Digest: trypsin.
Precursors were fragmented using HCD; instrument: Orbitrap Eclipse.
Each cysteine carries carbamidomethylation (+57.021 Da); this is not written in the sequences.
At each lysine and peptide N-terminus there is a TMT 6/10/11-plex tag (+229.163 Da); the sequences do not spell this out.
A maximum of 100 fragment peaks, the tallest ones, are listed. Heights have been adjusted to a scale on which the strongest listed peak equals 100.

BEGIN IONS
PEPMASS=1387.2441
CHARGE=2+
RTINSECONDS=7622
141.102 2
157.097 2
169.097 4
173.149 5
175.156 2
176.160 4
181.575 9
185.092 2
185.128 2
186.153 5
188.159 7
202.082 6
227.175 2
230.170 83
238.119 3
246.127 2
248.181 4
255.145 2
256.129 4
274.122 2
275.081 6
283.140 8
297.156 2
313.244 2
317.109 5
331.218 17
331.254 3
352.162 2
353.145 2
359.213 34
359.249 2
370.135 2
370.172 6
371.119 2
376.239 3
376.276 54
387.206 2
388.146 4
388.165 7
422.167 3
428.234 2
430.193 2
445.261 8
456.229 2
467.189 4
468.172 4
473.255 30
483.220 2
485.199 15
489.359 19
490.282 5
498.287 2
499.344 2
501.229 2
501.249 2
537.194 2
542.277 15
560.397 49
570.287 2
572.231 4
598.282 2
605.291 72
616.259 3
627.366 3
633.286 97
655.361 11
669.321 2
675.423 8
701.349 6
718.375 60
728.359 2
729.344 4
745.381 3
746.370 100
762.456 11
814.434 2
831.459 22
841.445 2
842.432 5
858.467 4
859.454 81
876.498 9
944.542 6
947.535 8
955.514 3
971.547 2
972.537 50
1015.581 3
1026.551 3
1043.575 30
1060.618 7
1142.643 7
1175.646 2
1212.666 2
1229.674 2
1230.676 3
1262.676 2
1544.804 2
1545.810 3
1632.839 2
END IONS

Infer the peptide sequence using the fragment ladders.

Since the precursor at m/z 1387.2441 has charge 2+, its neutral mass is 2772.474 Da.

y series, C-terminal residue first, counted from water plus a proton (19.018):
y1 376.276: +357.258 = K(+229.16)
y2 489.359: +113.083 = L/I
y3 560.397: +71.038 = A
y4 675.423: +115.026 = D
y5 762.456: +87.033 = S
y6 876.498: +114.042 = N
y7 947.535: +71.037 = A
y8 1060.618: +113.083 = L/I
y9 1175.646: +115.028 = D
y10 1262.676: +87.030 = S
y ion 1544.804: +282.128 = a stretch that the mass alone does not identify
Difference between MH+ and the last y ion: 1228.68 = a stretch that the mass alone does not identify

The b-ion series, read from the N-terminus, with a start of 1.007 (one proton):
b1 359.213: +358.206 = E with the terminal +229.16
b2 473.255: +114.042 = N
b3 633.286: +160.031 = C(+57.02)
b4 746.370: +113.084 = L/I
b5 859.454: +113.084 = L/I
b6 972.537: +113.083 = L/I
b7 1043.575: +71.038 = A
b8 1142.643: +99.068 = V
b9 1229.674: +87.031 = S

That gives ENCLLLAVS<282.128>SDLANSDALK; these steps do not settle the rest. L stands for leucine or isoleucine, which have the same mass.

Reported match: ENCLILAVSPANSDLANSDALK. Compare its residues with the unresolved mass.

282.128 Da is PAN, whose residues add up to 282.133.
Its calculated mass is 2772.473 Da, and the precursor gives 2772.474.

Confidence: confident
Fragment ions: 376.276 [y1], 489.359 [y2], 560.397 [y3], 675.423 [y4], 762.456 [y5], 876.498 [y6], 947.535 [y7], 1060.618 [y8], 1175.646 [y9], 1262.676 [y10], 1544.804 [y13], 359.213 [b1], 473.255 [b2], 633.286 [b3], 746.370 [b4], 859.454 [b5], 972.537 [b6], 1043.575 [b7], 1142.643 [b8], 1229.674 [b9], 359.249 [y1-NH3], 456.229 [b2-NH3], 616.259 [b3-NH3], 728.359 [b4-H2O], 729.344 [b4-NH3], 841.445 [b5-H2O], 842.432 [b5-NH3], 955.514 [b6-NH3], 1026.551 [b7-NH3], 331.218 [a1], 445.261 [a2], 605.291 [a3], 718.375 [a4], 831.459 [a5], 944.542 [a6], 1015.581 [a7], 141.102 [internal PA-CO], 157.097 [internal SP-CO], 169.097 [internal PA], 185.092 [internal SP], 185.128 [internal LA], 202.082 [internal NS], 227.175 [internal LI], 238.119 [internal SPA-H2O], 246.127 [internal CL-CO], 256.129 [internal SPA], 274.122 [internal CL], 275.081 [internal NC], 283.140 [internal PAN], 317.109 [internal NSD], 370.172 [internal SPAN], 387.206 [internal CLI], 388.146 [internal ANSD], 388.165 [internal NCL], 430.193 [internal NSDL], 485.199 [internal PANSD], 501.249 [internal NCLI], 598.282 [internal PANSDL], 230.170 [tag ion], 1230.676 [b9 isotope], 1545.810 [y13 isotope]